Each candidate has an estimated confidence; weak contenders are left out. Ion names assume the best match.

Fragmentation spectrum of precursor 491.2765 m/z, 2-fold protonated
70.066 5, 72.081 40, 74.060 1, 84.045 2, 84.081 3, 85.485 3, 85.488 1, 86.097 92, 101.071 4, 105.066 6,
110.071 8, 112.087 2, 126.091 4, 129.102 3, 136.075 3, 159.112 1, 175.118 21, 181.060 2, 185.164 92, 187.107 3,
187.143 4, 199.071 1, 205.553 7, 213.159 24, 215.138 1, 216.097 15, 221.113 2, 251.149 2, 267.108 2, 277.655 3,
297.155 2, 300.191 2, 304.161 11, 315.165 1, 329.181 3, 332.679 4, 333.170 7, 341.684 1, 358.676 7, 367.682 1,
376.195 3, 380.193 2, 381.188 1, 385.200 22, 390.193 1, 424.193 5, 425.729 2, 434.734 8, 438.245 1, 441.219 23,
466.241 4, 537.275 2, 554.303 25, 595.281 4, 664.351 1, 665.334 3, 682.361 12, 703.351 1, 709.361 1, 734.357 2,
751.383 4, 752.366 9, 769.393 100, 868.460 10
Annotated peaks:
175.118	y1
304.161	y2
441.219	y3
554.303	y4
277.655	y4^2+
682.361	y5
341.684	y5^2+
769.393	y6
385.200	y6^2+
868.460	y7
434.734	y7^2+
213.159	b2
300.191	b3
424.193	y3-NH3
537.275	y4-NH3
664.351	y5-H2O
665.334	y5-NH3
332.679	y5-H2O^2+
333.170	y5-NH3^2+
751.383	y6-H2O
752.366	y6-NH3
376.195	y6-H2O^2+
425.729	y7-H2O^2+
185.164	a2
159.112	internal-VS-CO
187.107	internal-VS
216.097	internal-SQ
251.149	internal-LH
267.108	internal-HE
297.155	internal-VSQ-H2O
315.165	internal-VSQ
329.181	internal-SQL
380.193	internal-LHE
466.241	internal-SQLH
72.081	immonium V
84.045	immonium E-H2O
86.097	immonium L/I
101.071	immonium Q
110.071	immonium H
112.087	immonium R-NH3
Match: LVSQLHER
How sure: 99%
Monoisotopic mass: 980.5403 Da
Error: -1.9 ppm
Matched intensity: 89%
Bond coverage: 7 of 7
From protein: Methylcrotonoyl-CoA carboxylase beta chain, mitochondrial (Mccc2, Q3ULD5)
Residues: 52-59
Observed mass: 980.538 Da
Order taken from the database: none

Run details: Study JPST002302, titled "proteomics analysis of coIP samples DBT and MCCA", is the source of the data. The sample under study is from Mus musculus. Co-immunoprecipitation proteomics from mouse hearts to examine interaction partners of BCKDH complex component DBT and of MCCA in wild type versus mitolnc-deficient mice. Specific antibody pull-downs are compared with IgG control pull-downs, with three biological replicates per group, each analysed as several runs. The sample was digested using trypsin. Instrument: Q Exactive (fragmentation by HCD).